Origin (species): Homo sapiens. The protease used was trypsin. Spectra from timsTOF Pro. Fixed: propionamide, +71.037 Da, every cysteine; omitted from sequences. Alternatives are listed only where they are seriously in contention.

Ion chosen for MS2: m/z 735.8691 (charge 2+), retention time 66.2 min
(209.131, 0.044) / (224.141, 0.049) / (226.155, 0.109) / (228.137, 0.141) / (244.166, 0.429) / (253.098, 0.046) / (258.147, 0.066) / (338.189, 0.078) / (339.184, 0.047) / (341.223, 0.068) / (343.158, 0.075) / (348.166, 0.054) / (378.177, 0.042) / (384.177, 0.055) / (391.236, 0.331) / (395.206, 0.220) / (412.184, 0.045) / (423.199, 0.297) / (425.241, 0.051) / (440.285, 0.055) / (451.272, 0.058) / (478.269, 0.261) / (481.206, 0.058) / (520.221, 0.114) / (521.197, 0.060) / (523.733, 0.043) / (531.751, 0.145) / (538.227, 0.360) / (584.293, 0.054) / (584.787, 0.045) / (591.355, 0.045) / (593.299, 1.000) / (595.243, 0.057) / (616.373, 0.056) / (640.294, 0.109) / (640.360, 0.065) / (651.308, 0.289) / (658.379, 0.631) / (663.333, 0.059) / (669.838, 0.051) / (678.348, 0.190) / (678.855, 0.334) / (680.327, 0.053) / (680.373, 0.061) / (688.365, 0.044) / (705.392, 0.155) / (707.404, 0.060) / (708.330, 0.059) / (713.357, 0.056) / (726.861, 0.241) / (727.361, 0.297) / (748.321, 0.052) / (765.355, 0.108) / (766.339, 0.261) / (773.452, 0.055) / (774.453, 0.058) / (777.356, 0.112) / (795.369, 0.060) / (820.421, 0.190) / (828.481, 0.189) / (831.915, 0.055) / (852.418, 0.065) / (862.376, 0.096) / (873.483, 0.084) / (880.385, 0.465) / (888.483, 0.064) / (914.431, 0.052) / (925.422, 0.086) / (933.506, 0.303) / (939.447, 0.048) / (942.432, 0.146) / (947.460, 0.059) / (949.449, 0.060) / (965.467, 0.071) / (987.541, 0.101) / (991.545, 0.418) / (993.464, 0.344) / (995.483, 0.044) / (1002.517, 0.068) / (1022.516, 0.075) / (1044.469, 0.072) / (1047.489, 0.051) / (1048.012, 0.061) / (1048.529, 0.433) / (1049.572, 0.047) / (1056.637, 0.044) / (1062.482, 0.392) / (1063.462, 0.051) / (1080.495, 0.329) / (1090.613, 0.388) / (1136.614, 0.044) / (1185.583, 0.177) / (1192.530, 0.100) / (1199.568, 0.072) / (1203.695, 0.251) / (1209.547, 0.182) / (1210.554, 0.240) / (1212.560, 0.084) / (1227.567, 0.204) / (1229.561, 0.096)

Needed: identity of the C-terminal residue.
K = lysine.

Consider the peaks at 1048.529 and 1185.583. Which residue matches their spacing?
Peak-to-peak difference 137.054; matches histidine (H), residue mass 137.059.

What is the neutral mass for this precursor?
Subtract 1.00728 from the m/z and multiply the result by 2: 1469.724 Da.

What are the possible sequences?
N[Deamidated]GIHDLDNISFPK
Posterior probability: 0.98

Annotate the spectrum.
mz,ion
226.155,y2-H2O
228.137,internal-NI
244.166,y2
258.147,a3
391.236,y3
395.206,a4
423.199,b4
478.269,y4
481.206,internal-HDLD
520.221,b5-H2O
521.197,b5-NH3
531.751,b10-H2O^2
538.227,b5
584.293,y10-H2O^2
584.787,y10-NH3^2
591.355,y5
593.299,y10^2
651.308,b6
669.838,y12-NH3^2
678.348,y12^2
688.365,y6-NH3
705.392,y6
726.861,parent-H2O^2
727.361,parent-NH3^2
748.321,b7-H2O
766.339,b7
820.421,y7
862.376,b8-H2O
880.385,b8
933.506,y8
965.467,a9
993.464,b9
1048.529,y9
1062.482,b10-H2O
1063.462,b10-NH3
1080.495,b10
1185.583,y10
1199.568,a11
1209.547,b11-H2O
1210.554,b11-NH3
1227.567,b11

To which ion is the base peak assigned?
The signal at m/z 593.299 corresponds to y10^2, namely the last 10 residues (HDLDNISFPK), charge 2+.